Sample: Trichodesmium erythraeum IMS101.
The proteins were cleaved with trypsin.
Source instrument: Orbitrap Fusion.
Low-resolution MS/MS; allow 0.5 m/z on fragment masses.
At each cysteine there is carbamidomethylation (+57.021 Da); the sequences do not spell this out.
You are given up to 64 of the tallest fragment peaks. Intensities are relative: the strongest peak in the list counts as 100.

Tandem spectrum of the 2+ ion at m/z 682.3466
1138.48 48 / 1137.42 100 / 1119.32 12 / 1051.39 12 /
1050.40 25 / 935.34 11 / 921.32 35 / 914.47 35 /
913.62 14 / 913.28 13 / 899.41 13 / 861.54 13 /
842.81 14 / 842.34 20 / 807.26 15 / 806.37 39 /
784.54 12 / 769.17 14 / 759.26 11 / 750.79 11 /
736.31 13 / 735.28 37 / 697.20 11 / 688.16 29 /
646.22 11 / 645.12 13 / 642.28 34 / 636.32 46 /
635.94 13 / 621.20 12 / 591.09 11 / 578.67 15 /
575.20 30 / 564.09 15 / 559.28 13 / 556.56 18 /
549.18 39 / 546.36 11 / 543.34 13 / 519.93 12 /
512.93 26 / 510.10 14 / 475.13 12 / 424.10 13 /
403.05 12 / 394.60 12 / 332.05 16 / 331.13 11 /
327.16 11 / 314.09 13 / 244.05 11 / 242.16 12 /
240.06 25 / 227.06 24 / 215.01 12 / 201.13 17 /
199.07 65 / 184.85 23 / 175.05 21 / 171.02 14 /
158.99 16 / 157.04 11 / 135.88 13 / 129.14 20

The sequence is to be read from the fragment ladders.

The precursor ion at m/z 682.3466 carries charge 2+, so its neutral mass is 1362.679 Da.

From a start of water plus a proton (19.018), the y ions read from the C-terminal end:
y1 175.05: +156.03 = R
y(n) 549.18: +374.13 = an unassigned stretch
y(n) 636.32: +87.14 = S
y(n) 735.28: +98.96 = V
y(n) 806.37: +71.09 = A
y(n) 921.32: +114.95 = D
y(n) 1050.40: +129.08 = E
y(n) 1137.42: +87.02 = S
MH+ - last y ion: 226.27 = a gap consistent with E + P, or L/I + L/I

b ions in order from the N-terminus, measured from a proton (1.007):
b2 227.06: +226.05 = a gap consistent with E + P, or L/I + L/I
b3 314.09: +87.03 = S

That gives <gap 226.05>SEDAVS<gap 374.13>R; these steps do not settle the rest.

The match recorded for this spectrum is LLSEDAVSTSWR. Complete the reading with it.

226.05 Da is LL, whose residues add up to 226.168.
374.13 Da is TSW, whose residues add up to 374.159.
Calculated mass 1362.678 Da; observed 1362.679 Da.

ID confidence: firm
Assignments: 157.04 (y1-18) | 158.99 (Imm-W) | 175.05 (y1) | 199.07 (a2) | 227.06 (b2) | 314.09 (b3) | 549.18 (y4) | 636.32 (y5) | 735.28 (y6) | 736.31 (y6 iso1) | 806.37 (y7) | 807.26 (y7 iso1) | 921.32 (y8) | 1050.40 (y9) | 1051.39 (y9 iso1) | 1137.42 (y10) | 1138.48 (y10 iso1)